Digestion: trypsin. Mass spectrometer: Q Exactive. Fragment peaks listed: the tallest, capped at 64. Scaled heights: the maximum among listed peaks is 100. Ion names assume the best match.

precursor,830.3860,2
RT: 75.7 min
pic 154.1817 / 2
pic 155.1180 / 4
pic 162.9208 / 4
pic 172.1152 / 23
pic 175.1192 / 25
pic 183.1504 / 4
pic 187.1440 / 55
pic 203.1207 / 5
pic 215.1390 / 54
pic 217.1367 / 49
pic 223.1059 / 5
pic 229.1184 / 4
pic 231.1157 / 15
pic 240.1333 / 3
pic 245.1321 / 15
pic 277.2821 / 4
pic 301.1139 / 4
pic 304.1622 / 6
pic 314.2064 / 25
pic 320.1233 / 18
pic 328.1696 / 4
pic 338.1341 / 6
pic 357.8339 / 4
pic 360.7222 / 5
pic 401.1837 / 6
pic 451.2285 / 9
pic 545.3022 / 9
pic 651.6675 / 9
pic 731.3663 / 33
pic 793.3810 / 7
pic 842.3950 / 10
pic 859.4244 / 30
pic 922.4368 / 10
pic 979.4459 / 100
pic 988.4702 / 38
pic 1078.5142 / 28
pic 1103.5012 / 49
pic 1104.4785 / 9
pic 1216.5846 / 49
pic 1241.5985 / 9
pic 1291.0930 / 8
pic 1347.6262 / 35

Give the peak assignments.
ion	m/z
y1	175.12
y2	304.16
y3	451.23
y6	793.38
y7	922.44
y8	979.45
y9	1078.51
y10	1241.60
b2	245.13
b4-H2O	401.18
a2	217.14
int. GEN	301.11
int. SSY-H2O	320.12
int. SSY	338.13

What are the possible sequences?
1. MISSYVGENVEFER | confident
Likely interfering peptide: TLVMLDEQGEQLER (2+, m/z 830.91): b2 215.14, b3 314.21, y4 545.30, y6 731.37, y7 859.42, y8 988.47, y9 1103.50, y10 1216.58, y11 1347.63